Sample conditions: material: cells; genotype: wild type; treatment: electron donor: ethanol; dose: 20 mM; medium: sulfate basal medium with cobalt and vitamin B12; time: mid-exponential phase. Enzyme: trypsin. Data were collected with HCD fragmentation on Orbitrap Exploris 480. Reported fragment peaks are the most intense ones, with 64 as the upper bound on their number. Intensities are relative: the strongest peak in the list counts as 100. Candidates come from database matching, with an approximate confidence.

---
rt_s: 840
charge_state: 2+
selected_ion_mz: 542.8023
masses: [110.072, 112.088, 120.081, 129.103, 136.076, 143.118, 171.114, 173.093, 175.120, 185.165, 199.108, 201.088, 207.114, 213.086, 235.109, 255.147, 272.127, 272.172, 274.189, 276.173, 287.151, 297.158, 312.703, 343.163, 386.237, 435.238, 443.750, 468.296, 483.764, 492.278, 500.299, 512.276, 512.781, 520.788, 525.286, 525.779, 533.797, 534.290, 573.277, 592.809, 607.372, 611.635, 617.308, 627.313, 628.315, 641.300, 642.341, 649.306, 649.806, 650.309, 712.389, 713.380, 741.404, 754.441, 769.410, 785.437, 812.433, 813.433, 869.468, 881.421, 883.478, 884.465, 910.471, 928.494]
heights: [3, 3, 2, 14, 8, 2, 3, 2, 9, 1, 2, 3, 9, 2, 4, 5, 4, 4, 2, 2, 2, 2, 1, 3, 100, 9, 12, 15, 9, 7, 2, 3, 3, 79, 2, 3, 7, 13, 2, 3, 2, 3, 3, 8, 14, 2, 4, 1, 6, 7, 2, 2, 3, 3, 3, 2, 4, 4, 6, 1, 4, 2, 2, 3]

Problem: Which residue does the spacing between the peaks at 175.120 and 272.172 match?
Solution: For a gap of 97.052, the match is proline (P), with residue mass 97.053.

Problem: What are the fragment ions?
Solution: 386.237 (y6++), 468.296 (y4), 534.290 (p-NH3++), 443.750 (y7++), 175.120 (y1), 435.238 (y7-NH3++), 483.764 (y8-NH3++), 492.278 (y8++), 533.797 (p-H2O++), 869.468 (y7-NH3), 255.147 (y2-NH3), 813.433 (b7), 272.172 (y2), 171.114 (a2), 617.308 (b5), 754.441 (y6-NH3), 112.088 (imm(R-NH3)), 607.372 (y5-NH3), 785.437 (a7), 500.299 (int. FRPV), 120.081 (imm(F)), 213.086 (int. PD), 199.108 (b2), 312.703 (y5++)

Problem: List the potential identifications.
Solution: TPDFRPVPR [99%]

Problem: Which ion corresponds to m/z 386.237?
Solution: Assignment for m/z 386.237: y6++, i.e. the last 6 residues (FRPVPR), charge 2+.

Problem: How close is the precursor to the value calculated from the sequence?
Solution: Against the calculated m/z of 542.7985, the error is +6.9 ppm.

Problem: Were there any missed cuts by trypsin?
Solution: No site was missed.